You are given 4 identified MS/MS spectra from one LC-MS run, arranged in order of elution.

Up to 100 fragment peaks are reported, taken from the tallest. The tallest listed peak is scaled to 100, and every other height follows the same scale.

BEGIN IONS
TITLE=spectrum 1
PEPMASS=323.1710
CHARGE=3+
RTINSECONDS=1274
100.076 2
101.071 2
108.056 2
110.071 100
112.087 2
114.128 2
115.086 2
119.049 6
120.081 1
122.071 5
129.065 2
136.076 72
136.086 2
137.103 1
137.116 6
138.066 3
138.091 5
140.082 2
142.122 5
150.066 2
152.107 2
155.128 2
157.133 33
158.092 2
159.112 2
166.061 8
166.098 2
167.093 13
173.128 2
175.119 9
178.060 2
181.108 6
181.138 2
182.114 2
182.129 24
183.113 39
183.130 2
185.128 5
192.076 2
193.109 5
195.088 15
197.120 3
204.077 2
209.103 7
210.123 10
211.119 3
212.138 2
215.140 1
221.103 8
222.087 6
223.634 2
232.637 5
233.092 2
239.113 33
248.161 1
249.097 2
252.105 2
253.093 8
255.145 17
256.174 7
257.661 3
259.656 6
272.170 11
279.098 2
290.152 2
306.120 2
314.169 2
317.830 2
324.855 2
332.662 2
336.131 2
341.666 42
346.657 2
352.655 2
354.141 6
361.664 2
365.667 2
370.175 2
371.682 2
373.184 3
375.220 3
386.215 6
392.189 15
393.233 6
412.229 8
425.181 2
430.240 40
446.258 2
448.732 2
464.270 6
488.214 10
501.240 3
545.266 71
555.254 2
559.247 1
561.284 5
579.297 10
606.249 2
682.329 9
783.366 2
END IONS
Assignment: ALTHN[Deamidated]GTPR
ID confidence: almost certain
Bond coverage: 7 of 8
Annotation: 110.071 [immonium H] | 545.266 [y(5)] | 341.666 [y(6)(2+)] | 430.240 [y(4)] | 239.113 [int. TH] | 157.133 [a(2)] | 255.145 [y(2)-NH3] | 392.189 [y(7)(2+)] | 272.170 [y(2)] | 175.119 [y(1)] | 682.329 [y(6)] | 253.093 [int. HN[Deamidated]] | 221.103 [int. TH-H2O] | 412.229 [y(4)-H2O] | 354.141 [int. THN[Deamidated]] | 185.128 [b(2)] | 211.119 [int. TH-CO] | 332.662 [y(6)-H2O(2+)] | 448.732 [y(8)(2+)] | 112.087 [immonium R-NH3] | 336.131 [int. THN[Deamidated]-H2O] | 783.366 [y(7)] | 158.092 [y(1)-NH3] | 215.140 [int. LT]

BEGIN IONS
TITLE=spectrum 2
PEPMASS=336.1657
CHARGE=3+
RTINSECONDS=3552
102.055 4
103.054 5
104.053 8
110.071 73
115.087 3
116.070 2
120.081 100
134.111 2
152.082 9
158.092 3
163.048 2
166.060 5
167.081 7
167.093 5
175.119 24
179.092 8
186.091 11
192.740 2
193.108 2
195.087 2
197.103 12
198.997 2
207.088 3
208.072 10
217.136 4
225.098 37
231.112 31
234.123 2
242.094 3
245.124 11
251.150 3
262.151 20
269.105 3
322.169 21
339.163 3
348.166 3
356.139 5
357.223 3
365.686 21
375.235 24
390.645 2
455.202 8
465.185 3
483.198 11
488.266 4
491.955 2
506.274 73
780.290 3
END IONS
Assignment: EFSHMLSR
ID confidence: highly likely
Bond coverage: 6 of 7
Annotation: 120.081 [immonium F] | 506.274 [y(4)] | 110.071 [immonium H] | 225.098 [int. SH] | 175.119 [y(1)] | 375.235 [y(3)] | 322.169 [y(5)(2+)] | 365.686 [y(6)(2+)] | 262.151 [y(2)] | 197.103 [int. SH-CO] | 483.198 [b(4)-H2O] | 245.124 [y(2)-NH3] | 104.053 [immonium M] | 356.139 [int. SHM] | 102.055 [a(1)] | 488.266 [y(4)-H2O] | 357.223 [y(3)-H2O] | 207.088 [int. SH-H2O] | 269.105 [int. HM] | 158.092 [y(1)-NH3]

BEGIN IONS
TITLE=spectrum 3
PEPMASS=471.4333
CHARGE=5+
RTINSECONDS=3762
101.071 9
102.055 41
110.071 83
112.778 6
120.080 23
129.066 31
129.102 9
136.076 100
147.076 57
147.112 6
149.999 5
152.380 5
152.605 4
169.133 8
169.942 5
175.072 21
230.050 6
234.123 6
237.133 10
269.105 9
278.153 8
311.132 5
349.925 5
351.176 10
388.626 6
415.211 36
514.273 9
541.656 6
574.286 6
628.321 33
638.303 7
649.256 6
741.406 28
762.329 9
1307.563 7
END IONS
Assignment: SSSGTLVHGHSVNGEYLNVHMK
ID confidence: highly likely
Bond coverage: 6 of 21
Annotation: 136.076 [immonium Y] | 110.071 [immonium H] | 147.076 [a(2)] | 102.055 [immonium E] | 415.211 [y(3)] | 628.321 [y(5)] | 741.406 [y(6)] | 175.072 [b(2)] | 237.133 [int. VH] | 351.176 [int. NVH] | 129.102 [y(1)-H2O] | 269.105 [int. HM] | 278.153 [y(2)] | 147.112 [y(1)]

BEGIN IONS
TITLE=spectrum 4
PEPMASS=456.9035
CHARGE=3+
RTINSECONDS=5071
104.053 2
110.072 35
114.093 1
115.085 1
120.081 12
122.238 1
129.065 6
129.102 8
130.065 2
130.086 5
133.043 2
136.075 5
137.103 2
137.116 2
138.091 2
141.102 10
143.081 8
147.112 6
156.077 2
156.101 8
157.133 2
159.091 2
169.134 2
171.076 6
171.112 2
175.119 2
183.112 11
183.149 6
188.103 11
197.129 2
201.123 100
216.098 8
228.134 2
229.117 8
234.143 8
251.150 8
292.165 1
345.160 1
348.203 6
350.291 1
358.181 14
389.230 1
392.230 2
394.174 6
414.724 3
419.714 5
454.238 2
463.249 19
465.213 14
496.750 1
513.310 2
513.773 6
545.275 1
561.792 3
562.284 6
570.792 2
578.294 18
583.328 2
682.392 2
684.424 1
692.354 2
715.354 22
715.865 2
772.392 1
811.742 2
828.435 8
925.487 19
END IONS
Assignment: DLNTPLHLAC[Carbamidomethyl]SK
ID confidence: almost certain
Bond coverage: 10 of 11
Annotation: 201.123 [a(2)] | 110.072 [immonium H] | 715.354 [y(6)] | 463.249 [y(8)(2+)] | 925.487 [y(8)] | 578.294 [y(5)] | 358.181 [y(6)(2+)] | 465.213 [y(4)] | 188.103 [int. NT-CO] | 234.143 [y(2)] | 828.435 [y(7)] | 229.117 [b(2)] | 129.102 [y(1)-H2O] | 216.098 [int. NT] | 251.150 [int. LH] | 394.174 [y(3)] | 147.112 [y(1)] | 562.284 [y(10)-NH3(2+)] | 348.203 [int. PLH] | 513.773 [y(9)(2+)] | 130.086 [y(1)-NH3] | 414.724 [y(7)(2+)] | 561.792 [y(10)-H2O(2+)] | 570.792 [y(10)(2+)] | 454.238 [y(8)-H2O(2+)] | 133.043 [immonium C(cam)] | 228.134 [int. LN] | 692.354 [int. PLHLAC[Carbamidomethyl]] | 345.160 [int. LAC[Carbamidomethyl]]

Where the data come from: The specimen is from Homo sapiens. Sample conditions: material: cultured cells; method: SILAC triplex (light, medium, heavy), Q Exactive HCD DDA; mixed cell types: embryonic stem cells, embryonic stem cell-derived MSC, bone marrow-derived MSC; extract: cytosolic protein fraction; fraction: 8. The sample was digested using trypsin. Fragmentation = HCD.